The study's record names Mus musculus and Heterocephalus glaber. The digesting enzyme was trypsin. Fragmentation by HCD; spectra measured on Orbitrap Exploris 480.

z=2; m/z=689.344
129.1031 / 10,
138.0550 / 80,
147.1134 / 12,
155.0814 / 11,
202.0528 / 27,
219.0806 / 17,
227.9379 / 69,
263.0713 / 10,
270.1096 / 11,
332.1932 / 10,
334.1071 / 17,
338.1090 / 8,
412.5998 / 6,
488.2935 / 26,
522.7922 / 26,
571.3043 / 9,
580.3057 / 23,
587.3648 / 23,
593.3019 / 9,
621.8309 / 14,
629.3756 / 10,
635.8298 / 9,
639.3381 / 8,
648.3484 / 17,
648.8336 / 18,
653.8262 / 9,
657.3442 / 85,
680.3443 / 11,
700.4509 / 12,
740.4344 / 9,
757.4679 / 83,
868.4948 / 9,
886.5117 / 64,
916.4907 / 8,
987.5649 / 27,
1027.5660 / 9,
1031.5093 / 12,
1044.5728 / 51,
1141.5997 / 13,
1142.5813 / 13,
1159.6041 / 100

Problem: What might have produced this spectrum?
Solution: AM(ox)DGTEGLVRGQK
How sure: 0.99
Also possible: n/a

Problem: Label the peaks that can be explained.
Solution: 129.10 = y1-H2O; 147.11 = y1; 155.08 = b2-CH4SO; 219.08 = b2; 263.07 = int. M(ox)D; 270.11 = b3-CH4SO; 332.19 = y3; 334.11 = b3; 488.29 = y4; 522.79 = y10 2+; 571.30 = y11-H2O 2+; 580.31 = y11 2+; 587.36 = y5; 621.83 = y12-CH4SO 2+; 653.83 = y12 2+; 657.34 = precursor-CH4SO 2+; 680.34 = precursor-H2O 2+; 700.45 = y6; 740.43 = y7-NH3; 757.47 = y7; 868.49 = y8-H2O; 886.51 = y8; 987.56 = y9; 1027.57 = y10-NH3; 1044.57 = y10; 1141.60 = y11-H2O; 1142.58 = y11-NH3; 1159.60 = y11

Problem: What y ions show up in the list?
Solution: y1, y3, y4, y5, y6, y7, y8, y9, y10, y11 and y12.

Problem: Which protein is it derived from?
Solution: ATP synthase F(1) complex catalytic subunit beta, mitochondrial (Atp5f1b, P56480, Mus musculus), residues 112 to 124; it is shared, with other genes numbering 1.

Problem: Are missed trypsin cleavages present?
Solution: Missed cleavage count: 1; located after R10.

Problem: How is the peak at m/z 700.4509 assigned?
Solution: The peak at m/z 700.4509 belongs to y6, i.e. the last 6 residues (LVRGQK), charge 1+.